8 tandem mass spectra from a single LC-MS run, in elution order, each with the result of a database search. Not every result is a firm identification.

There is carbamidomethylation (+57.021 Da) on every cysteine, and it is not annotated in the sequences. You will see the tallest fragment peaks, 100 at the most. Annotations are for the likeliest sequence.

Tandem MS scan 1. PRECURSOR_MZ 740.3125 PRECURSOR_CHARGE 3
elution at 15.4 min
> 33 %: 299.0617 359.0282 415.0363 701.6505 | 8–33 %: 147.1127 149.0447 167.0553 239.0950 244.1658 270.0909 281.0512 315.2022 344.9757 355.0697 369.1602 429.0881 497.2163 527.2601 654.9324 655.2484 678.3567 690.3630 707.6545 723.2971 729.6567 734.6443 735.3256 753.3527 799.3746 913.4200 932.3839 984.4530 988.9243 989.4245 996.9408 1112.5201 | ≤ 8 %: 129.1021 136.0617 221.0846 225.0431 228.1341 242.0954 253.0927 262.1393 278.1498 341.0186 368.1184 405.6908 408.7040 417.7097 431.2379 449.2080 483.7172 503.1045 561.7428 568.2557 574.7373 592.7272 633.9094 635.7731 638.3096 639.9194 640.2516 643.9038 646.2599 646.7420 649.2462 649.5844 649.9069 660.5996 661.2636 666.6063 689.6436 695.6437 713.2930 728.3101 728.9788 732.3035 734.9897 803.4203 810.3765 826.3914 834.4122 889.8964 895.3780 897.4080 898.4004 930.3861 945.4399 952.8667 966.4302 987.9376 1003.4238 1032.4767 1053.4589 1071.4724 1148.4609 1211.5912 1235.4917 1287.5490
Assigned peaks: 129.1021 [y1-H2O], 147.1127 [y1], 244.1658 [y2], 315.2022 [y3], 405.6908 [b8++], 417.7097 [y8-H3PO4++], 449.2080 [b9++], 483.7172 [b10-H2O++], 527.2601 [b5], 574.7373 [y10++], 678.3567 [y6], 707.6545 [precursor-H3PO4+++], 734.6443 [precursor-NH3+++], 753.3527 [b7], 810.3765 [b8], 834.4122 [y8-H3PO4], 889.8964 [y18-H3PO4++], 897.4080 [b9], 932.3839 [y8], 952.8667 [b18++], 966.4302 [b10-H2O], 984.4530 [b10], 987.9376 [b20-H3PO4++], 1053.4589 [b11-H2O], 1071.4724 [b11], 1148.4609 [y10], 1235.4917 [y11], 1287.5490 [b13]
Interpretation: ERGPSPEGSSSSESS[Phospho]PEHAPK
Probability: 0.75
Other possibilities: ERGPSPEGSSSSES[Phospho]SPEHAPK, probability 0.25
Too few site-determining ions to place the modification firmly.
Protein match: Serine/arginine repetitive matrix protein 2 (Srrm2, Q8BTI8)
Observed mass: 2217.916 Da

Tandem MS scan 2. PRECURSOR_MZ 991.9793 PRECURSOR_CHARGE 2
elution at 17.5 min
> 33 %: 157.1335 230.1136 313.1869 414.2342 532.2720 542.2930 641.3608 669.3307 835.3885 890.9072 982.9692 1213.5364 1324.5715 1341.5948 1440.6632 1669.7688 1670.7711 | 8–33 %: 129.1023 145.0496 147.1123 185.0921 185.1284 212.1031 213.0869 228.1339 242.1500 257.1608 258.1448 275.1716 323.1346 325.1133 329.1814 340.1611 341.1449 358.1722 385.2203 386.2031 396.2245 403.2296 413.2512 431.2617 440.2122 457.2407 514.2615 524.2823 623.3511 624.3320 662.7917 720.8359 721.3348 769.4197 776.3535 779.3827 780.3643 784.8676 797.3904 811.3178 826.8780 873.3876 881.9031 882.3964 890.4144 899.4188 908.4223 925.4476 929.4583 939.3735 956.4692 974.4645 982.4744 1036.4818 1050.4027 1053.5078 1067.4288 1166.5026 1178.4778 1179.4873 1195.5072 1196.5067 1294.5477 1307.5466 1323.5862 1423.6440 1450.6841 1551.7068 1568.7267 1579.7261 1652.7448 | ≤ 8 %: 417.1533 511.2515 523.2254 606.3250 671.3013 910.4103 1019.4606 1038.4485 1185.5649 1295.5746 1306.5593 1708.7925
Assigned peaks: 129.1023 [y1-H2O], 147.1123 [y1], 157.1335 [a2], 185.1284 [b2], 212.1031 [internal QT-H2O], 228.1339 [internal QV], 230.1136 [internal QT], 242.1500 [internal LQ], 257.1608 [y2-H2O], 258.1448 [y2-NH3], 275.1716 [y2], 313.1869 [b3], 329.1814 [internal TQV], 340.1611 [internal QTQ-H2O], 358.1722 [internal QTQ], 385.2203 [y3-H2O], 386.2031 [y3-NH3], 396.2245 [b4-H2O], 403.2296 [y3], 414.2342 [b4], 417.1533 [internal QCQ], 457.2407 [internal QTQV], 514.2615 [y4-H2O], 523.2254 [internal QQHE], 524.2823 [b5-H2O], 532.2720 [y4], 542.2930 [b5], 623.3511 [b6-H2O], 624.3320 [b6-NH3], 641.3608 [b6], 662.7917 [y10-NH3++], 669.3307 [y5], 671.3013 [y10++], 720.8359 [y11++], 721.3348 [y11++ M+1], 769.4197 [b7], 776.3535 [y12-NH3++], 779.3827 [y6-H2O], 780.3643 [y6-NH3], 784.8676 [y12++], 797.3904 [y6], 826.8780 [y13-NH3++], 835.3885 [y13++], 890.4144 [y14-H2O++], 890.9072 [y14-NH3++], 899.4188 [y14++], 908.4223 [y7-NH3], 925.4476 [y7], 929.4583 [b8], 982.4744 [precursor-H2O++], 982.9692 [precursor-NH3++], 1036.4818 [y8-NH3], 1053.5078 [y8], 1185.5649 [b10], 1196.5067 [y9-NH3], 1213.5364 [y9], 1323.5862 [y10-H2O], 1324.5715 [y10-NH3], 1341.5948 [y10], 1423.6440 [y11-NH3], 1440.6632 [y11], 1450.6841 [b12], 1551.7068 [y12-NH3], 1568.7267 [y12], 1579.7261 [b13], 1652.7448 [y13-NH3], 1669.7688 [y13], 1670.7711 [y13 M+1]
Interpretation: ALQTQVQCQQQHEQQK with an M+1 precursor
Probability: 0.99
Modifications: only the fixed ones
Backbone bonds with an ion: 14 of 15
Protein match: Spindle assembly abnormal protein 6 homolog (Sass6, Q80UK7)
Observed mass: 1981.944 Da (M+1 peak)

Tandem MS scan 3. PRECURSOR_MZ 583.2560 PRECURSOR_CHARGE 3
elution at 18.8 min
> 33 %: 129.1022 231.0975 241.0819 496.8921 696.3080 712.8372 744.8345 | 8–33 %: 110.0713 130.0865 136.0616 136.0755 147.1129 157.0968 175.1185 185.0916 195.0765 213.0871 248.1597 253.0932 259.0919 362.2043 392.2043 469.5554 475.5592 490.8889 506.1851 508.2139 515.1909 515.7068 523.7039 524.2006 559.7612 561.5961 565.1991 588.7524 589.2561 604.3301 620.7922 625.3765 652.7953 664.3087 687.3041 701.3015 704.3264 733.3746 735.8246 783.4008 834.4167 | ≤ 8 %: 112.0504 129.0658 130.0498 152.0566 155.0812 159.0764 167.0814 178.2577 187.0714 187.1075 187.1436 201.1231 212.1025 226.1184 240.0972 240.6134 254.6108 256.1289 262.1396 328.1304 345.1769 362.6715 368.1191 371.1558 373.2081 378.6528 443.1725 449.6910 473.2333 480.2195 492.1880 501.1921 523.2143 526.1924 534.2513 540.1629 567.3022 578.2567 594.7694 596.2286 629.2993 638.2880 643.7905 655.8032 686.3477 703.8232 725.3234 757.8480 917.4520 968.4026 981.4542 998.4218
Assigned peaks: 110.0713 [imm(H)], 129.1022 [y1-H2O], 130.0865 [y1-NH3], 147.1129 [y1], 231.0975 [a2], 241.0819 [b2-H2O], 248.1597 [y2], 259.0919 [b2], 345.1769 [y3-NH3], 362.2043 [y3], 371.1558 [internal EPSG], 443.1725 [b4], 473.2333 [y4-H2O], 496.8921 [y13+++], 508.2139 [internal PSGEH], 515.1909 [internal EHM[Oxidation]T], 559.7612 [y9++], 604.3301 [y5], 620.7922 [y11-CH4SO++], 643.7905 [y11-H2O++], 652.7953 [y11++], 664.3087 [y12-CH4SO++], 687.3041 [y12-H2O++], 696.3080 [y12++], 712.8372 [y13-CH4SO++], 733.3746 [y6], 735.8246 [y13-H2O++], 744.8345 [y13++], 834.4167 [y7], 917.4520 [y8-CH4SO], 981.4542 [y8]
Interpretation: EEPSGEHM[Oxidation]TELENTK with an M+1 precursor
Probability: 0.99
Modifications: oxidation on M8
Backbone bonds with an ion: 11 of 14
Protein match: Calcium uniporter regulatory subunit MCUb, mitochondrial (Mcub, Q810S1)
Observed mass: 1746.746 Da (M+1 peak)

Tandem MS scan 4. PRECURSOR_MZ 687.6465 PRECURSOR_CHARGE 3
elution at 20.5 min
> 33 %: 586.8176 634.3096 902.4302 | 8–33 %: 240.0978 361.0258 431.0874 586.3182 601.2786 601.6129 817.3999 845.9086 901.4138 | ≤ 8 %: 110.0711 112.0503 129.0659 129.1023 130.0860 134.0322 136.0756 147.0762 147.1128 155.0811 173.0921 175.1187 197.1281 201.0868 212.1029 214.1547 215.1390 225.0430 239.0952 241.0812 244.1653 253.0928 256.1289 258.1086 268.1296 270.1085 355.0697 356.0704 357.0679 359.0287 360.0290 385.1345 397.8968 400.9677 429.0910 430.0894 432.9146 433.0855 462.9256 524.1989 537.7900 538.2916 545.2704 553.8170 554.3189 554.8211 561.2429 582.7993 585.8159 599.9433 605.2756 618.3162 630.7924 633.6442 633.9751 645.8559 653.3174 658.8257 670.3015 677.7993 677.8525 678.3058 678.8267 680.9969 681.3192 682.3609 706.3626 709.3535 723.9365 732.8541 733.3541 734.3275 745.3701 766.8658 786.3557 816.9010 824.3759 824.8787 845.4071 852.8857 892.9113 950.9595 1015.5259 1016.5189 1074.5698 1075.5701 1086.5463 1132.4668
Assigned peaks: 129.1023 [y1-H2O], 130.0860 [y1-NH3], 147.1128 [y1], 240.0978 [b2-H2O], 241.0812 [b2-NH3], 258.1086 [b2], 270.1085 [internal PGD], 385.1345 [internal PGDD], 601.2786 [y17+++], 601.6129 [y17+++ M+1], 634.3096 [y6], 658.8257 [y12++], 709.3535 [y13++], 766.8658 [y14++], 824.3759 [y15++], 824.8787 [y15++ M+1], 852.8857 [y16++], 892.9113 [y17-NH3++], 901.4138 [y17++], 1015.5259 [y9], 1086.5463 [y10]
Interpretation: EQPGDDTTEAPQREAEGTK with an M+2 precursor
Probability: 0.99
Modifications: none
Backbone bonds with an ion: 10 of 18
Protein match: Protein OS-9 (Os9, Q8K2C7)
Observed mass: 2059.918 Da (M+2 peak)

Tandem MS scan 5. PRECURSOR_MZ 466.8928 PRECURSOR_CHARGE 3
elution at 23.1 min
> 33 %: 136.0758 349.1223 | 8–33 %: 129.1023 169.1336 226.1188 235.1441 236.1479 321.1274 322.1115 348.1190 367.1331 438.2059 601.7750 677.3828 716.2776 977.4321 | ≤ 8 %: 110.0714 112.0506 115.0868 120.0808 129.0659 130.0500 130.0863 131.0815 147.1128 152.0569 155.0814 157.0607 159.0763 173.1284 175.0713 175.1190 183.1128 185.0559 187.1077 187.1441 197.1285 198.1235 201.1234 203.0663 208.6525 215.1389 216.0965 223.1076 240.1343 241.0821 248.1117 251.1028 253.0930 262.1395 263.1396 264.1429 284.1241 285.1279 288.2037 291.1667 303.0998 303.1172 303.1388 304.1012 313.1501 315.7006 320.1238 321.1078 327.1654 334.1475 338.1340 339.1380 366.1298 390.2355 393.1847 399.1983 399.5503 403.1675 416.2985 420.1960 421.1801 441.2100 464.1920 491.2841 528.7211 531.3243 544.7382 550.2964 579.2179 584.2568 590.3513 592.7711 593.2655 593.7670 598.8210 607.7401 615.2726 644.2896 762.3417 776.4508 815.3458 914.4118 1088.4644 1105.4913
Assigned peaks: 110.0714 [imm(H)], 120.0808 [imm(F)], 129.1023 [y1-H2O], 130.0863 [y1-NH3], 147.1128 [y1], 169.1336 [a2], 197.1285 [b2], 262.1395 [y2], 399.1983 [y3], 544.7382 [y9-NH3++], 592.7711 [y10-H2O++], 593.2655 [y10-NH3++], 601.7750 [y10++], 615.2726 [y5], 762.3417 [y6], 977.4321 [y8], 1088.4644 [y9-NH3], 1105.4913 [y9]
Interpretation: PVPQSQFSEHDK
Probability: 0.98
Modifications: none
Mass error: -0.7 ppm
Backbone bonds with an ion: 8 of 11
Protein match: Tight junction protein 1 (Tjp1, P39447)
Observed mass: 1397.657 Da

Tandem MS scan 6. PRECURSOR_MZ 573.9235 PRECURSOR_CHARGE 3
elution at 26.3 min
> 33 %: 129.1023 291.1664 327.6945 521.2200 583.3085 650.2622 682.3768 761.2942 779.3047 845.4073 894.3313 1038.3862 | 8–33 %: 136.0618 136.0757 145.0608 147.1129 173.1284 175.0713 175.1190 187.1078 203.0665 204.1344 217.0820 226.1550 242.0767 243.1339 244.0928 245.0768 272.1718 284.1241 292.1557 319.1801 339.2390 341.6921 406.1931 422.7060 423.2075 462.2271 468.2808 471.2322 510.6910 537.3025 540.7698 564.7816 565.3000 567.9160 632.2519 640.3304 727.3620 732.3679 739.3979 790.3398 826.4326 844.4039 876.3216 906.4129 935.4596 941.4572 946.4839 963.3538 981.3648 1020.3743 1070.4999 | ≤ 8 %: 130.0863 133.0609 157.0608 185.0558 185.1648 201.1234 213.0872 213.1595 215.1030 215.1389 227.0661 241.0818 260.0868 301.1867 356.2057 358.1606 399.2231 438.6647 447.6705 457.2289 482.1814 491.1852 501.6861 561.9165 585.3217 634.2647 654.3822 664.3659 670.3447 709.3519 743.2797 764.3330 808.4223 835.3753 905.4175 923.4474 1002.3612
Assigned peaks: 129.1023 [y1-H2O], 130.0863 [y1-NH3], 145.0608 [internal GS], 147.1129 [y1], 175.0713 [internal SD-CO], 185.0558 [internal SD-H2O], 187.1078 [y2-NH3], 203.0665 [internal SD], 204.1344 [y2], 215.1030 [internal DV], 215.1389 [internal IE-CO], 217.0820 [internal ED-CO], 226.1550 [b2], 227.0661 [internal ED-H2O], 242.0767 [internal GSD-H2O], 243.1339 [internal IE], 245.0768 [internal ED], 260.0868 [internal GSD], 291.1664 [y3], 292.1557 [b5++], 339.2390 [b3], 341.6921 [b6++], 358.1606 [internal IED], 406.1931 [y4], 438.6647 [y8-H2O++], 447.6705 [y8++], 457.2289 [internal IEDV], 462.2271 [b9-H2O++], 468.2808 [b4], 471.2322 [b9++], 482.1814 [y9-H2O++], 491.1852 [y9++], 510.6910 [y10-H2O++], 521.2200 [y5], 565.3000 [b5-H2O], 567.9160 [precursor-H2O+++], 583.3085 [b5], 632.2519 [y6-H2O], 650.2622 [y6], 654.3822 [a6], 664.3659 [b6-H2O], 682.3768 [b6], 739.3979 [b7], 761.2942 [y7-H2O], 779.3047 [y7], 808.4223 [b8-H2O], 826.4326 [b8], 876.3216 [y8-H2O], 894.3313 [y8], 923.4474 [b9-H2O], 941.4572 [b9], 963.3538 [y9-H2O], 981.3648 [y9], 1020.3743 [y10-H2O], 1038.3862 [y10], 1070.4999 [b10]
Interpretation: PKIEDVGSDEEDDSGK
Probability: 0.99
Modifications: none
Mass error: +0.2 ppm
Backbone bonds with an ion: 14 of 15
Protein match: Heat shock protein HSP 90-beta (Hsp90ab1, P11499)
Observed mass: 1718.749 Da

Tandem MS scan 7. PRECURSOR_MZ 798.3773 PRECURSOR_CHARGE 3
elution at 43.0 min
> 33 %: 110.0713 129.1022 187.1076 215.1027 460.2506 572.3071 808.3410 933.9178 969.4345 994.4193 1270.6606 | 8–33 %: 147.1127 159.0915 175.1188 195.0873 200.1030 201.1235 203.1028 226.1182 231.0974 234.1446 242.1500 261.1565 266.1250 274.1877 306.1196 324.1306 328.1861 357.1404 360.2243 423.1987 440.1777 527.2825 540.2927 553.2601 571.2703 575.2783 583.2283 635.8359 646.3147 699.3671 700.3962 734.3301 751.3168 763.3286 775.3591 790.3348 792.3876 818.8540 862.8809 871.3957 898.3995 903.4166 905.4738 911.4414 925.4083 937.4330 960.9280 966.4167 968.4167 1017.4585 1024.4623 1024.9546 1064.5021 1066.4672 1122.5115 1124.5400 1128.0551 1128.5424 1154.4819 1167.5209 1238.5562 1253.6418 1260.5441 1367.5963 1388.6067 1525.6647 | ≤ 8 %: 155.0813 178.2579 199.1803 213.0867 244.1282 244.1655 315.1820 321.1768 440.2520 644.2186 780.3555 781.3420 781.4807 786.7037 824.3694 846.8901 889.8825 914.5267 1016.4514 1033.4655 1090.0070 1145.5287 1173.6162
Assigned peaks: 110.0713 [imm(H)], 175.1188 [y1], 187.1076 [a2], 215.1027 [b2], 274.1877 [y2], 328.1861 [b3], 460.2506 [y4], 527.2825 [b5], 575.2783 [y5], 646.3147 [y6], 763.3286 [y13++], 775.3591 [y7], 818.8540 [y14-NH3++], 862.8809 [y15++], 889.8825 [y16-NH3++], 898.3995 [y16++], 903.4166 [y8], 925.4083 [y17-NH3++], 933.9178 [y17++], 960.9280 [y18-NH3++], 969.4345 [y18++], 1017.4585 [y9], 1024.4623 [y19-H2O++], 1024.9546 [y19-NH3++], 1033.4655 [y19++], 1090.0070 [y20++], 1260.5441 [y11], 1388.6067 [y12], 1525.6647 [y13]
Interpretation: DVLQAAAAQHQDQNQEAN[Deamidated]GEVR
Probability: 0.99
Modifications: deamidation on N18
Mass error: +4.1 ppm
Backbone bonds with an ion: 17 of 21
Protein match: Golgin subfamily A member 3 (Golga3, P55937)
Observed mass: 2392.110 Da

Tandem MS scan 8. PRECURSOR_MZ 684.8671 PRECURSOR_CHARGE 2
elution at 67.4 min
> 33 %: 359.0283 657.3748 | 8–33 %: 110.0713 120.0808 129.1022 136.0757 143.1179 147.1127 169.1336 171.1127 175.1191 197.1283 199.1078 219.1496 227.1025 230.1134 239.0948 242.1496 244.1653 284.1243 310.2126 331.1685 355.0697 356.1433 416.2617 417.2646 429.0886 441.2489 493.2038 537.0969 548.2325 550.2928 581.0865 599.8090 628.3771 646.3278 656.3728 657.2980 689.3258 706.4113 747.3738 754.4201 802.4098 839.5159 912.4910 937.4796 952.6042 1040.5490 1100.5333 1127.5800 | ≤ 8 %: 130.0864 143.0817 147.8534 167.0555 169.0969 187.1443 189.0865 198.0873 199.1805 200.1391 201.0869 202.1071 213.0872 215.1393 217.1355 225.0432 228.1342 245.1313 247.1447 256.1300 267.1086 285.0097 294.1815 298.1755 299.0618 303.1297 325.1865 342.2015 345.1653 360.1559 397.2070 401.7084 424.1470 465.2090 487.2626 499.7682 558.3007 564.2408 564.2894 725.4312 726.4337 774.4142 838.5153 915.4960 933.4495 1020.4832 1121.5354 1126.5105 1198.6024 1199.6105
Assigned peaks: 143.0817 [b2], 175.1191 [y1], 242.1496 [b3], 487.2626 [y5], 558.3007 [y6], 564.2894 [y13++], 657.3748 [y7], 754.4201 [y8], 912.4910 [y10], 1040.5490 [y12], 1127.5800 [y13]
Interpretation: AAVSGAGTPVAGPTGR
Probability: 0.99
Modifications: none
Mass error: +2.9 ppm
Backbone bonds with an ion: 9 of 15
Protein match: SNARE-associated protein Snapin (Snapin, Q9Z266)
Observed mass: 1367.720 Da

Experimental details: This sample is of Mus musculus origin. The study asks how SNAPIN promotes pancreatic beta cell growth. Flag-tagged SNAPIN or an empty vector was expressed in mouse Min6 beta cells and immunoprecipitated with Flag beads in triplicate, and the bound proteins were identified by LC-MS/MS to find SNAPIN-interacting proteins. Recorded for this sample: strain: Min6; material: pancreatic beta cell line cells; treatment: anti-Flag pull-down; extract: Flag immunoprecipitation eluate. Peptides were produced with trypsin as the protease. Fragmentation was carried out by HCD, with Orbitrap Fusion Lumos as the instrument.